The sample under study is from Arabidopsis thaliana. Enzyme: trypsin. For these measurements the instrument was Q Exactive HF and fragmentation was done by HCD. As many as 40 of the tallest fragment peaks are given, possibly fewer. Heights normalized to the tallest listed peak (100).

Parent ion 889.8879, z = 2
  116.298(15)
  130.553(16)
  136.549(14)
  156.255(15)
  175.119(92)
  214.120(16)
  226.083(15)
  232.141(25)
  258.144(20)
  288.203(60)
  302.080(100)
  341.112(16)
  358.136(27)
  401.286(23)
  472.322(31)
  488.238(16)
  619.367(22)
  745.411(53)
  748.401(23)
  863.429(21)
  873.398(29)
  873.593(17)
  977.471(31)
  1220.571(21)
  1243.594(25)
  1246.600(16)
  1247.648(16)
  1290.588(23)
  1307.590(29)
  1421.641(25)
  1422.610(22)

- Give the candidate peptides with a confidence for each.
  #1 DNQNSDQNDEM(ox)ALIR (prob. 0.99)

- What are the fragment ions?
  y1 = 175.119 | y2 = 288.203 | y4 = 472.322 | y8 = 977.471 | y11 = 1307.590 | b3 = 358.136 | y12 = 1421.641 | y11-64 = 1243.594 | y3 = 401.286 | y6 = 748.401 | y5 = 619.367 | y7 = 863.429 | y10 = 1220.571 | b3-17 = 341.112

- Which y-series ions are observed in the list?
  y1, y2, y3, y4, y5, y6, y7, y8, y10, y11 and y12.

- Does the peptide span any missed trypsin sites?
  Missed sites: 0.

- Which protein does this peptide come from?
  Protein TIC 214 (TIC214, P56785), residues 658 to 672.

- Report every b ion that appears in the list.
  b3.